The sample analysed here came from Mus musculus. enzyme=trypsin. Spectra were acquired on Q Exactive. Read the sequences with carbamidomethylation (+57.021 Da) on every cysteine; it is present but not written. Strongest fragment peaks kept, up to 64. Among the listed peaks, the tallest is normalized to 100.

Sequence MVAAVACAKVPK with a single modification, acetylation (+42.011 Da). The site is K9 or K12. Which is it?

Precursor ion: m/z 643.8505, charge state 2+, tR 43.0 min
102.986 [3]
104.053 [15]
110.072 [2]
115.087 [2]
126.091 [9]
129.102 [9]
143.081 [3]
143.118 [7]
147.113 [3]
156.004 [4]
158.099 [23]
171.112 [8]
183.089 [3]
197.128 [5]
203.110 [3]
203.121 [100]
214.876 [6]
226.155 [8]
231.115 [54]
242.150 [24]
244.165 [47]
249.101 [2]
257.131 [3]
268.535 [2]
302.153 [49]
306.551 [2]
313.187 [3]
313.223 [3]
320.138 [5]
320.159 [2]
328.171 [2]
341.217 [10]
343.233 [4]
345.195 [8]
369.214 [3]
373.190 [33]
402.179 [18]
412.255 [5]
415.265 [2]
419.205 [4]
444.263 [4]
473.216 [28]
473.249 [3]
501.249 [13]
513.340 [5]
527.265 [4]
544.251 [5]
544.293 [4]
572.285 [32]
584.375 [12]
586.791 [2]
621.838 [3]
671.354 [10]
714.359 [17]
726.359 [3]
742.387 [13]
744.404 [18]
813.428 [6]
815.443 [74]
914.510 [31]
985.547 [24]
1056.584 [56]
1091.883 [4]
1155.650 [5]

Site: K9. Peptide: MVAAVACAK[Acetyl]VPK. Modification at K9 explains y1 at 147.113, y2 at 244.165 and y3 at 343.233; modification at K12 does not.

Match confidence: 0.99
Ion assignments:
104.053,imm(M)
115.087,int AA-28
126.091,imm(K(ac)-17)
129.102,y1-18
143.081,int AA
143.118,imm(K(ac))
147.113,y1
171.112,int VA
197.128,int VP
203.121,a2
226.155,y2-18
231.115,b2
242.150,int AK[Acetyl]
244.165,y2
302.153,b3
313.187,int AAVA
341.217,int AK[Acetyl]V
343.233,y3
345.195,a4
373.190,b4
402.179,int CAK[Acetyl]
473.216,int ACAK[Acetyl]
501.249,int CAK[Acetyl]V
513.340,y4
584.375,y5
744.404,y6
815.443,y7
914.510,y8
985.547,y9
1056.584,y10
1155.650,y11